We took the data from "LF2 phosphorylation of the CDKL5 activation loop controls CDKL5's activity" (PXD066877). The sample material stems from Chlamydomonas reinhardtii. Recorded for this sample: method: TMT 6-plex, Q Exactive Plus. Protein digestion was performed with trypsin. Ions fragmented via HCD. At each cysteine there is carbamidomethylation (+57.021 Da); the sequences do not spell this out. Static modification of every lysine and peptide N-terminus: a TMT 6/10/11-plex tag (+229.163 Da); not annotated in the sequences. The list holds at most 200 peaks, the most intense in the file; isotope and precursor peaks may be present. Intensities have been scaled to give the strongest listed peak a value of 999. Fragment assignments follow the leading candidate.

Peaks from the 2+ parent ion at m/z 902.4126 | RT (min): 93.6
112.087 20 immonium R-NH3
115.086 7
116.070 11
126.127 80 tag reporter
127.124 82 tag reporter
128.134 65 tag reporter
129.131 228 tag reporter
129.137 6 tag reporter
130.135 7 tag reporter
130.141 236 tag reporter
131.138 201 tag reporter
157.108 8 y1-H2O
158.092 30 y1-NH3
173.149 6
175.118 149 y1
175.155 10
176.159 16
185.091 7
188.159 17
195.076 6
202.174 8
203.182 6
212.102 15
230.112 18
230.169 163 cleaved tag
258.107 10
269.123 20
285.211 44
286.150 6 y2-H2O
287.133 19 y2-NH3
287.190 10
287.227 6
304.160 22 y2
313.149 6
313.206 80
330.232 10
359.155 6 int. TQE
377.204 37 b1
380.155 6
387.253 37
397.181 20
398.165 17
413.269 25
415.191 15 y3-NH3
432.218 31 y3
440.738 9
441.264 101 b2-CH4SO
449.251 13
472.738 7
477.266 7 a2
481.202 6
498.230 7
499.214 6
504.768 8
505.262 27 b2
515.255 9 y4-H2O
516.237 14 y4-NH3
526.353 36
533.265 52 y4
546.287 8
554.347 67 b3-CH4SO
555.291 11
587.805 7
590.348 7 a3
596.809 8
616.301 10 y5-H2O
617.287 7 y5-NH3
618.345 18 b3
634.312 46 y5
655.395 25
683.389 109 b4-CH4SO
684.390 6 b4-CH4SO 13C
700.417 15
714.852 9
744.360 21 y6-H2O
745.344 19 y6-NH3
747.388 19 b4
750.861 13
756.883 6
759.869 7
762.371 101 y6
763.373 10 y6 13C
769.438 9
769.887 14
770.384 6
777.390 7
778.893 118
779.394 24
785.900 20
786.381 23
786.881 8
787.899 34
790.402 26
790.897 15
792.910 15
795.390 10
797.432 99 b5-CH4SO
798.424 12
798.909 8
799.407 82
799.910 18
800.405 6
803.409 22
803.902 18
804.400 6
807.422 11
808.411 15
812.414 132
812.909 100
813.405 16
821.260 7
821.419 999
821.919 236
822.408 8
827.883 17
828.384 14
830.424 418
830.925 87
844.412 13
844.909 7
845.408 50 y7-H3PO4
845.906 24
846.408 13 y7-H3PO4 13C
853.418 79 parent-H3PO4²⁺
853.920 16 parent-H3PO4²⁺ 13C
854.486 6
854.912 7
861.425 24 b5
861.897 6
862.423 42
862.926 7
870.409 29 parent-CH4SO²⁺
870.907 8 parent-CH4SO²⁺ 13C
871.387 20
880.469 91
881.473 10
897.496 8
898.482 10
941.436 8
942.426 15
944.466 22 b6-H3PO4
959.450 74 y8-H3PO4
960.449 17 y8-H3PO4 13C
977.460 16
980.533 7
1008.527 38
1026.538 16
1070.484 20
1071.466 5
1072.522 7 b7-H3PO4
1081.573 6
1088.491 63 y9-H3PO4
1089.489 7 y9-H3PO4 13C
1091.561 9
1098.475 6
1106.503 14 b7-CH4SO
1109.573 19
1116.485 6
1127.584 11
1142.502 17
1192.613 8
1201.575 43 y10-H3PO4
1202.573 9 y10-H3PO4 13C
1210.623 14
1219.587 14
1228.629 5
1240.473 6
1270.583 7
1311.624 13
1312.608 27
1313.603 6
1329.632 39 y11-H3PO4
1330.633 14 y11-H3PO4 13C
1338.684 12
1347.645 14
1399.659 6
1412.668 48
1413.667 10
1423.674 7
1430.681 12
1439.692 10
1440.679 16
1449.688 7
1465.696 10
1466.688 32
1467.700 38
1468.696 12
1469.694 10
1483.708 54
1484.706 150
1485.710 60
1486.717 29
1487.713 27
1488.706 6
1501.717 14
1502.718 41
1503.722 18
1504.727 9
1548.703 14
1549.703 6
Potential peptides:
1) M(ox)QLENT(ph)QTTQER [99%]
Theoretical neutral mass: 1802.8073 Da
Precursor mass error: +1.9 ppm
Intensity explained: 38%
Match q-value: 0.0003
Protein match: Intraflagellar transport protein 74 (IFT74, Q6RCE1)
Protein positions: 476-487
Organism: Chlamydomonas reinhardtii
Neutral mass: 1802.811 Da
Stretches of unproven order: none